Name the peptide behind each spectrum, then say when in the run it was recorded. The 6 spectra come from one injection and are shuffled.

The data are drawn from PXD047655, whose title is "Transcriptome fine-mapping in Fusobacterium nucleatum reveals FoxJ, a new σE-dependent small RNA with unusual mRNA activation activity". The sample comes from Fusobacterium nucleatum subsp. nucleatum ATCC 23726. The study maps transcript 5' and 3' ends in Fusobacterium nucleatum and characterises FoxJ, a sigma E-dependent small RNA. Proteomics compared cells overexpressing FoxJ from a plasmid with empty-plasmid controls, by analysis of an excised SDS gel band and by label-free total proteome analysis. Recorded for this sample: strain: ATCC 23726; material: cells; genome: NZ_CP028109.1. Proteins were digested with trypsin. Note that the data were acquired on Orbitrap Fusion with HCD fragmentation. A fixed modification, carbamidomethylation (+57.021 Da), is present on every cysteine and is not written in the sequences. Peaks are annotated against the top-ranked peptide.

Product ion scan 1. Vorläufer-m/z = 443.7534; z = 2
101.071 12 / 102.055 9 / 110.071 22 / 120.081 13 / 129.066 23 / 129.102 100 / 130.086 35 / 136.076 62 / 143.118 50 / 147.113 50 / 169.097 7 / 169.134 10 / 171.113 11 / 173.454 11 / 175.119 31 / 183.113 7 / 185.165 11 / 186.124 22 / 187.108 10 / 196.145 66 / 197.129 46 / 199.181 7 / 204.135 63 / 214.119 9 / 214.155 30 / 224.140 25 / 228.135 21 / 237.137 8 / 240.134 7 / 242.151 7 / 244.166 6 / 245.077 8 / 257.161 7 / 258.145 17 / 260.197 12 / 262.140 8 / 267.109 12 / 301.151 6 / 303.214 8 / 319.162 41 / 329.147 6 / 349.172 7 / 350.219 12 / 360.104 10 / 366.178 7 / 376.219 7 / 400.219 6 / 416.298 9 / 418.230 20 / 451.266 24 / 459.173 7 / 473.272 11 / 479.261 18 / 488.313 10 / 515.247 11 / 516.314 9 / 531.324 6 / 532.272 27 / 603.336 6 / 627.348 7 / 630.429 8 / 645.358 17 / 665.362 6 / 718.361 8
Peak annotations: y1 +K 147.113, y2 +G 204.135, y3 +D 319.162, y4 +V 418.230, y5 +N 532.272, y6 +I 645.358, b2 +QI 242.151, y1-H2O 129.102, y1-NH3 130.086, y2-H2O 186.124, y2-NH3 187.108, y3-H2O 301.151, y4-H2O 400.219, y5-NH3 515.247, y6-H2O 627.348, b2-H2O 224.140, b4-H2O 451.266, b6-H2O 665.362, a1 101.071, a2 214.155, internal NVD 329.147
Proposed peptides:
* QIINVDGK	0.99
Elution time: 48.4 minutes

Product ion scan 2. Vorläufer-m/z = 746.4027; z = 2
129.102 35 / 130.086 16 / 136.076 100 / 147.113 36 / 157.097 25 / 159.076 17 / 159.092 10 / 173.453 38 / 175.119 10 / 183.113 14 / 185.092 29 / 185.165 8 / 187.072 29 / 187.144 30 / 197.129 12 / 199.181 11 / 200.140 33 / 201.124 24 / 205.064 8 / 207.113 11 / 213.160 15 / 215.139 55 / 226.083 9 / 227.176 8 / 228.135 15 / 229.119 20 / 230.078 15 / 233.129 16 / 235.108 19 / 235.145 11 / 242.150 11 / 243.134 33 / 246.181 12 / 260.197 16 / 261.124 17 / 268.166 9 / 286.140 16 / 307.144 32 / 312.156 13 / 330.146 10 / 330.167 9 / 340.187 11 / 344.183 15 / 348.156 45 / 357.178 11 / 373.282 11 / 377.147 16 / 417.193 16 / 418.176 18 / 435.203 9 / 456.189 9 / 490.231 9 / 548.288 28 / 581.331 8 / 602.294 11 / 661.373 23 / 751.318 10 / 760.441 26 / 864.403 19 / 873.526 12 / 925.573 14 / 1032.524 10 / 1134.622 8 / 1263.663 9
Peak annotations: y1 +K 147.113, y2 +C 307.144, y3 +Q 435.203, y4 +L 548.288, y5 +I 661.373, y6 +V 760.441, y7 +I 873.526, b2 +LE 243.134, b3 +N 357.178, y1-H2O 129.102, y1-NH3 130.086, y3-H2O 417.193, y3-NH3 418.176, a2 215.139, internal NDF 377.147, internal NDFI 490.231
Proposed peptides:
* LENDFIVILQCK	0.90
Elution time: 109.1 minutes

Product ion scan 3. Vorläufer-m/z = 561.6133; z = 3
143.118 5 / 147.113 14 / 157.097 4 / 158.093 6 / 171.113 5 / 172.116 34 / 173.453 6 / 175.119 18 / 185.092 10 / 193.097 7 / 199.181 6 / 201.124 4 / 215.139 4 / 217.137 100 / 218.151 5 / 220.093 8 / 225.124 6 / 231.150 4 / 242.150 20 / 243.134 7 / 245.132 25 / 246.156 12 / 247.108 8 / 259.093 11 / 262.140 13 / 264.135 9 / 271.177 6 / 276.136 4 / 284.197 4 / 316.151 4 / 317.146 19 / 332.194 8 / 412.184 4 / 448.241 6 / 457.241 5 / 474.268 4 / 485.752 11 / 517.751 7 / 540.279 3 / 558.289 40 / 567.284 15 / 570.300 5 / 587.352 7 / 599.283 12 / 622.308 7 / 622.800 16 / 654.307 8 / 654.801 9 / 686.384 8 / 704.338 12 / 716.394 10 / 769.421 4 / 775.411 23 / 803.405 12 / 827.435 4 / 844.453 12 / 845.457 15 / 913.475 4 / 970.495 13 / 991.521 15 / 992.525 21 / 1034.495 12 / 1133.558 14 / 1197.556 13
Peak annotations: y1 +K 147.113, y2 +A 218.151, y3 +N 332.194, y5 +PE 558.289, y6 +K 686.384, y10 1034.495, y10++ 517.751, y11 +Y 1197.556, y11++ 599.283, b2 +MI 245.132, y2-NH3 201.124, y5-H2O 540.279, y7-CH4SO 769.421, y9-CH4SO 913.475, y10-CH4SO 970.495, y10-CH4SO++ 485.752, y11-CH4SO 1133.558, y11-CH4SO++ 567.284, y12-H2O++ 654.307, y12-NH3++ 654.801, a2 217.137, internal PENA 412.184
Proposed peptides:
* MIIQYGGSM[Oxidation]KPENAK	0.99
Elution time: 52.7 minutes

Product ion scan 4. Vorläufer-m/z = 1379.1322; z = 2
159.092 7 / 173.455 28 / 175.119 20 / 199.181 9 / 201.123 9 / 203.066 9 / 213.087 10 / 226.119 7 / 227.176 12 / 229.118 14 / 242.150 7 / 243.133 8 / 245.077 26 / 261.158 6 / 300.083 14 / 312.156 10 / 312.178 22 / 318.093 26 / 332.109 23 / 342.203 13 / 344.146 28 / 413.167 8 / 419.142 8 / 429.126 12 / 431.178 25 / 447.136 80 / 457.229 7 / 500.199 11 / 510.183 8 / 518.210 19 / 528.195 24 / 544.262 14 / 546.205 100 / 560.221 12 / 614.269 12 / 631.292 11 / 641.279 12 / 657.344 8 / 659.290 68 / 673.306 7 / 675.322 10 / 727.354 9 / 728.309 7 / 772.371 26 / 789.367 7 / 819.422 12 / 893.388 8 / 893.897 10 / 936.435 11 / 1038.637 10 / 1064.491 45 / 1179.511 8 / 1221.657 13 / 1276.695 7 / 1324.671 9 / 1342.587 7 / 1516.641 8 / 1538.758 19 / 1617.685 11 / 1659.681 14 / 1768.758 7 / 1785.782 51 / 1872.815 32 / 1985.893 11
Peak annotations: y1 +R 175.119, y2 +H 312.178, y5 +SFE 675.322, y6 +N 789.367, y7 +F 936.435, y8 +Q 1064.491, y9 +D 1179.511, y10 +Y 1342.587, y12 +SS 1516.641, y13 +T 1617.685, y15 +PA 1785.782, y15++ 893.388, y16 +S 1872.815, y17 +L 1985.893, b2 +DS 203.066, b3 +D 318.093, b4 +E 447.136, b5 +V 546.205, b6 +I 659.290, b7 +L 772.371, y15-NH3 1768.758, b3-H2O 300.083, b4-H2O 429.126, b5-H2O 528.195, b6-H2O 641.279, a4 419.142, a5 518.210, a6 631.292, internal IL-CO 199.181, internal LS 201.123, internal IL 227.176, internal EV 229.118, internal DE 245.077, internal SDE 332.109, internal EVI 342.203, internal DEV 344.146, internal SDEV 431.178, internal DEVI 457.229, y15++ iso1 893.897
Proposed peptides:
* DSDEVILLSPATSSYDQFNSFEHR	0.99
Elution time: 104.3 minutes

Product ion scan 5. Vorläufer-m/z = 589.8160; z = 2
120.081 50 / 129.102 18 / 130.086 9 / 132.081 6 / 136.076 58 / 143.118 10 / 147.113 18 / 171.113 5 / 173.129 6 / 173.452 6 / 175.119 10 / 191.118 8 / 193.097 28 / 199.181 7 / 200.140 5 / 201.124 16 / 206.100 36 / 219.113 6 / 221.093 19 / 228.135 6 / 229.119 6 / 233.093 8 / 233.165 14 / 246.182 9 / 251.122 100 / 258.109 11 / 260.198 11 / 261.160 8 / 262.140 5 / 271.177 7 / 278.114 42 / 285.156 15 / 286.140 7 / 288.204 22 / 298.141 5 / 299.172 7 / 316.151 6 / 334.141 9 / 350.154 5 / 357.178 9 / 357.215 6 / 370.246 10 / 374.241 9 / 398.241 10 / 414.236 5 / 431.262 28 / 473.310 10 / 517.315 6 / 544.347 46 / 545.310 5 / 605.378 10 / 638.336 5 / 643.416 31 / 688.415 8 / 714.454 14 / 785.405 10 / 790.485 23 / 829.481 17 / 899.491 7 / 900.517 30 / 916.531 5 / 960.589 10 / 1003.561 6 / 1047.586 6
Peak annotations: y1 +K 147.113, y2 +L 260.198, y3 +N 374.241, y4 +G 431.262, y5 +L 544.347, y6 +V 643.416, y7 +A 714.454, y8 +D 829.481, y9 +A 900.517, y10 +F 1047.586, b3 +MFA 350.154, y1-H2O 129.102, y1-NH3 130.086, y3-NH3 357.215, y4-NH3 414.236, a2 251.122, internal AV-CO 143.118, internal AV 171.113, internal FA-CO 191.118, internal NL-CO 200.140, internal FA 219.113, internal NL 228.135, internal ADA 258.109, internal LGN 285.156, internal DAV 286.140, internal FAD 334.141, internal ADAV 357.178, internal LGNL 398.241, imm F 120.081
Proposed peptides:
* MFADAVLGNLK	0.99
Elution time: 97.5 minutes

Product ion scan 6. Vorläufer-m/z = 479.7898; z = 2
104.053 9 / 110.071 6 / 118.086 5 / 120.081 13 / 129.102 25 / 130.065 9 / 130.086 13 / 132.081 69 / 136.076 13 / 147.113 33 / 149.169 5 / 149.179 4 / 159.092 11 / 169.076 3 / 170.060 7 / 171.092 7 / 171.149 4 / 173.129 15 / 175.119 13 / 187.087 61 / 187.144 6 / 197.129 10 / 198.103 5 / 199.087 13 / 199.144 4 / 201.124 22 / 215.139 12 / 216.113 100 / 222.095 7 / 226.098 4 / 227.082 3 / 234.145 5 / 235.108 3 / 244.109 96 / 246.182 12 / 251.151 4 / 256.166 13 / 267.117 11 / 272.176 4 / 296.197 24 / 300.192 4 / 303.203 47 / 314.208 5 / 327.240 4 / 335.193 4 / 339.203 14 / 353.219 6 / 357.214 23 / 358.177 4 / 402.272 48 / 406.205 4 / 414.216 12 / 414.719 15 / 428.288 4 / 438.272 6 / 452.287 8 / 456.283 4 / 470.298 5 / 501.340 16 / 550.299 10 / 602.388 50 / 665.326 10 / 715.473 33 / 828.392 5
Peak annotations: y1 +K 147.113, y2 +V 246.182, y3 +G 303.203, y4 +V 402.272, y5 +V 501.340, y6 +T 602.388, y7 +I 715.473, b2 +GW 244.109, y1-H2O 129.102, y1-NH3 130.086, b2-H2O 226.098, a2 216.113, internal VV-CO 171.149, internal TV-CO 173.129, internal IT-CO 187.144, internal IT-H2O 197.129, internal VV 199.144, internal TV 201.124, internal IT 215.139, internal VVG 256.166, internal ITV-H2O 296.197, internal TVV 300.192, internal ITV 314.208, internal TVVG 357.214, imm W 159.092
Proposed peptides:
* GWITVVGVK	0.99
Elution time: 87.1 minutes